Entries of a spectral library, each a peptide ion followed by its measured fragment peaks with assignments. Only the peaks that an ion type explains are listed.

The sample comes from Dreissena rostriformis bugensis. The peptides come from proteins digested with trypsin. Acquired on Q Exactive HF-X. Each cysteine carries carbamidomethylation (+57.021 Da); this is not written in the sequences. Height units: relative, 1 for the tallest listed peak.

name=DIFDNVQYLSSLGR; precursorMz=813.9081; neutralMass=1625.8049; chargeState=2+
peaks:
120.081	0.48 [Imm-F];
136.075	0.09 [Imm-Y];
175.119	0.14 [y1+];
186.123	0.05 [NV-CO internal];
201.123	0.82 [a2+];
214.118	0.04 [NV internal];
215.114	0.03 [y2-NH3+];
228.134	0.04 [VQ internal];
229.118	0.37 [b2+];
230.077	0.06 [DN internal];
232.141	0.16 [y2+];
235.107	0.04 [FD-CO internal];
261.159	0.03 [IF internal];
263.102	0.13 [FD internal];
329.146	0.07 [DNV internal];
345.224	0.07 [y3+];
376.187	0.08 [b3+];
377.145	0.25 [FDN internal];
432.256	0.19 [y4+];
476.212	0.08 [FDNV internal];
491.212	0.07 [b4+];
519.288	0.52 [y5+];
587.241	0.05 [b5-H2O+];
588.232	0.07 [b5-NH3+];
605.260	0.05 [b5+];
632.372	0.40 [y6+];
687.297	0.08 [b6-NH3+];
704.323	0.13 [b6+];
777.421	0.03 [y7-H2O+];
795.435	0.68 [y7+];
905.483	0.10 [y8-H2O+];
906.465	0.19 [y8-NH3+];
923.492	1.00 [y8+];
1022.558	0.27 [y9+];
1119.581	0.04 [y10-NH3+];
1136.605	0.30 [y10+];
1234.599	0.07 [y11-NH3+];
1251.635	0.33 [y11+];
1381.674	0.04 [y12-NH3+];
1398.702	0.16 [y12+]
Reliability: 99%